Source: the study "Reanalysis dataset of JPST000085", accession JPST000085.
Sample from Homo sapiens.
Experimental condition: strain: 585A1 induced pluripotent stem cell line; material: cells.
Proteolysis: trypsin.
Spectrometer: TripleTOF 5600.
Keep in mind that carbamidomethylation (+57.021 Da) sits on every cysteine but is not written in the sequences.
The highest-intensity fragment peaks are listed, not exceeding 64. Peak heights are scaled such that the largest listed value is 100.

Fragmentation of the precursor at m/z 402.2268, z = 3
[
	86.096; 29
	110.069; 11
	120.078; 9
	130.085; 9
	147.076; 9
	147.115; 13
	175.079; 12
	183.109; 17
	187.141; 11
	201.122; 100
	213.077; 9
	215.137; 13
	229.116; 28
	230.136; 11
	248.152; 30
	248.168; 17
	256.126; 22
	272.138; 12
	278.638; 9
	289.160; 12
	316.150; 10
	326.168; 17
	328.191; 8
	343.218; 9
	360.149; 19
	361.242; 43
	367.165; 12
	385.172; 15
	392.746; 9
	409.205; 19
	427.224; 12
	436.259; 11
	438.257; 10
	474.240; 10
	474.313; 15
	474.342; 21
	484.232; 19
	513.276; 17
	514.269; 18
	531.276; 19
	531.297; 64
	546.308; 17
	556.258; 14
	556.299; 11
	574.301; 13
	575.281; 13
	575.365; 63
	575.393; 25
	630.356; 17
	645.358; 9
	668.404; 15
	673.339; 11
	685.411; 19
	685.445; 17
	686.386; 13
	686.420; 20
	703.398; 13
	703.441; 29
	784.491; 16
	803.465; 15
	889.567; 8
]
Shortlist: {"DLSSVQTLLTK": "95%"}
PTMs: none; Precursor error: -10.4 ppm; Species: Homo sapiens
Fragment matches:
86.096: immonium L/I
130.085: y1-NH3
147.115: y1
201.122: a2
229.116: b2
316.150: b3
343.218: y6-H2O++
361.242: y3
385.172: b4-H2O
392.746: y7-H2O++
436.259: y8-H2O++
484.232: b5-H2O
575.365: y5
685.411: y6-H2O
686.420: y6-NH3
703.441: y6
784.491: y7-H2O